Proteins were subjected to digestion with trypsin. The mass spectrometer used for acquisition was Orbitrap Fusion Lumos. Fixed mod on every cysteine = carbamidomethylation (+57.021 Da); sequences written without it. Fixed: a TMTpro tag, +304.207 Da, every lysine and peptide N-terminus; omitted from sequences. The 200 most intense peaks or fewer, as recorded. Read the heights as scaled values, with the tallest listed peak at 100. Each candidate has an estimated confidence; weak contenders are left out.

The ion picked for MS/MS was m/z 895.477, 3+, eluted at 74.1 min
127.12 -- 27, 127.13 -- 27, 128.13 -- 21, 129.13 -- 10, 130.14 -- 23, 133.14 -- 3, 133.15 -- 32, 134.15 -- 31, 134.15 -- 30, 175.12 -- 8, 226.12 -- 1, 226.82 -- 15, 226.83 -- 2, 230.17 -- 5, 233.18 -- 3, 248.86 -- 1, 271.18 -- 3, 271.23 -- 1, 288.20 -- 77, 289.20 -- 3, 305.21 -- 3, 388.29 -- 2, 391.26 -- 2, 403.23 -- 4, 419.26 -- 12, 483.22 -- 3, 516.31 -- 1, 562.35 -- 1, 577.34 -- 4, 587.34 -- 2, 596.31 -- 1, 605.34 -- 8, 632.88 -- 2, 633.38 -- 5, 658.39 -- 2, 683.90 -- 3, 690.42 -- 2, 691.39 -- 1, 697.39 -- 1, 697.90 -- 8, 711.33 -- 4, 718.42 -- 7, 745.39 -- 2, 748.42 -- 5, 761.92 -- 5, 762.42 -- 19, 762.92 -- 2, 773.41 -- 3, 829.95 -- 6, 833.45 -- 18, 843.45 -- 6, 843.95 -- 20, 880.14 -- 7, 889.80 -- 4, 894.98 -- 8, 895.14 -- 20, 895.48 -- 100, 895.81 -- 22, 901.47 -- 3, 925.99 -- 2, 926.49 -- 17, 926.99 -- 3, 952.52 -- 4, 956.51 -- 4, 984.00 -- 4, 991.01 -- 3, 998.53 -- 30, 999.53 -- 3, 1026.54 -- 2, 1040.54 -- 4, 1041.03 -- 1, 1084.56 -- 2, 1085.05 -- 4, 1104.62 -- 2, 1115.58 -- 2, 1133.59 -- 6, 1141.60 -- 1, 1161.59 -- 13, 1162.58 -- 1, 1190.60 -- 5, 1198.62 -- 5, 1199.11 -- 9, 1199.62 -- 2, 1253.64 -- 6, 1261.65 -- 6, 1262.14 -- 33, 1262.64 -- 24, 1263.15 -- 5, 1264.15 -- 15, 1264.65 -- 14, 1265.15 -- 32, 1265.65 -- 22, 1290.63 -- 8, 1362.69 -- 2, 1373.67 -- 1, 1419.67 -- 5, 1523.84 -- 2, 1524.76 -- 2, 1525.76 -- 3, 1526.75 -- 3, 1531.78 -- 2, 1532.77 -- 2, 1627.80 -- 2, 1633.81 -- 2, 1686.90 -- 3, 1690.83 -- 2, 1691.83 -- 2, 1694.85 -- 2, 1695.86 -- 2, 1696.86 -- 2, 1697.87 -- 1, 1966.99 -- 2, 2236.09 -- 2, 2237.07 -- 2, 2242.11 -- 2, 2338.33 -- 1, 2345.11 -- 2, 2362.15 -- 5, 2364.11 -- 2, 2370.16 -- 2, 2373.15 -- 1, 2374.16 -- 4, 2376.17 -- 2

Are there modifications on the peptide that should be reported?
Yes. Modification entry: formylation on S11.

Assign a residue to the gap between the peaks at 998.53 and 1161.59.
Difference 163.06, in line with tyrosine (Y) (residue mass 163.06).

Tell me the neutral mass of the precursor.
2683.409 Da, found by subtracting 1.00728 from the m/z and multiplying the difference by 3.

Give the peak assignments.
127.12 [reporter ion], 127.13 [reporter ion], 128.13 [reporter ion], 129.13 [reporter ion], 130.14 [reporter ion], 133.14 [reporter ion], 133.15 [reporter ion], 134.15 [reporter ion], 134.15 [reporter ion], 175.12 [y1], 226.12 [int. PQ], 271.18 [y2-NH3], 288.20 [y2], 289.20 [y2 iso1], 305.21 [whole tag], 391.26 [a1], 403.23 [y3], 419.26 [b1], 483.22 [int. PQS(fo)AA], 516.31 [y4], 562.35 [int. KE], 577.34 [a2], 587.34 [y5], 596.31 [int. PQS(fo)AAI], 605.34 [b2], 633.38 [b5 2+], 658.39 [y6], 690.42 [a3], 697.90 [b6 2+], 718.42 [b3], 762.42 [b7 2+], 762.92 [b7 2+ iso1], 773.41 [y7], 833.45 [b4], 843.95 [b8 2+], 889.80 [p-NH3 3+], 895.48 [p 3+], 895.81 [p 3+ iso1], 901.47 [y8], 926.49 [y13 2+], 926.99 [y13 2+ iso1], 956.51 [b10 2+], 984.00 [y14 2+], 998.53 [y9], 999.53 [y9 iso1], 1040.54 [y15 2+], 1085.05 [b13 2+], 1133.59 [y16 2+], 1141.60 [b14 2+], 1161.59 [y10], 1162.58 [y10 iso1], 1190.60 [b15-NH3 2+], 1199.11 [b15 2+], 1199.62 [b15 2+ iso1], 1290.63 [y11], 1419.67 [y12], 1523.84 [b7], 1686.90 [b8], 1966.99 [y14]

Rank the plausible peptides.
1) NWIDKEEYPQS(fo)AAIDLR - 0.90

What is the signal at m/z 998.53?
Identity of m/z 998.53: y9 - the last 9 residues (PQSAAIDLR), charge 1+.